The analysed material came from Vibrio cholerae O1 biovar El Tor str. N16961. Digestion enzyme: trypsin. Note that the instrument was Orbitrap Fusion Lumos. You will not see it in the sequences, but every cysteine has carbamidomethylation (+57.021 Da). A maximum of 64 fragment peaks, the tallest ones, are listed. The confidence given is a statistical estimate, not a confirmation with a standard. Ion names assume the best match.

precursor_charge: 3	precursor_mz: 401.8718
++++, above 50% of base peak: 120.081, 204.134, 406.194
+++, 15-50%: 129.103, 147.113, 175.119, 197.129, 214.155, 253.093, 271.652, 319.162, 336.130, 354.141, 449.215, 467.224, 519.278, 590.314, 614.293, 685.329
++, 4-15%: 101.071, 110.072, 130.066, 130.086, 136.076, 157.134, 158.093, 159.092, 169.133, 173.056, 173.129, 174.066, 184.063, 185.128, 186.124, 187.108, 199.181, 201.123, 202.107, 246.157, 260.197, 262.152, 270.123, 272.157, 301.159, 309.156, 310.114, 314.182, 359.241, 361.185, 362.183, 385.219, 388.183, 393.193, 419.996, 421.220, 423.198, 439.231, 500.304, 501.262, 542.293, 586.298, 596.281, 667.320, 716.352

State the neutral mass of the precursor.
The calculation (m/z − 1.00728) × 3 returns 1202.594 Da.

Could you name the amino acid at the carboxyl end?
Lysine [K].

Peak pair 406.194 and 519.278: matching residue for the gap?
With a residue mass of 113.084, leucine or isoleucine (L/I) matches the gap of 113.084.

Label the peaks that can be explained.
110.072 = Imm-H; 120.081 = Imm-F; 129.103 = y1-H2O; 130.086 = y1-NH3; 147.113 = y1; 157.134 = AL-CO internal; 173.056 = DG internal; 173.129 = LS-CO internal; 185.128 = AL internal; 186.124 = y2-H2O; 187.108 = y2-NH3; 201.123 = LS internal; 204.134 = y2; 253.093 = b2; 319.162 = y3; 336.130 = b3-H2O; 354.141 = b3; 388.183 = y4-H2O; 406.194 = y4; 439.231 = a4; 449.215 = b4-H2O; 467.224 = b4; 501.262 = y5-H2O; 519.278 = y5; 586.298 = a5; 590.314 = y6; 596.281 = b5-H2O; 614.293 = b5; 667.320 = b6-H2O; 685.329 = b6

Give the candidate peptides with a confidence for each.
DHTLFALSDGK (almost certain)

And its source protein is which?
Large ribosomal subunit protein bL27 (rpmA, Q9KUS9), residues 56 to 66.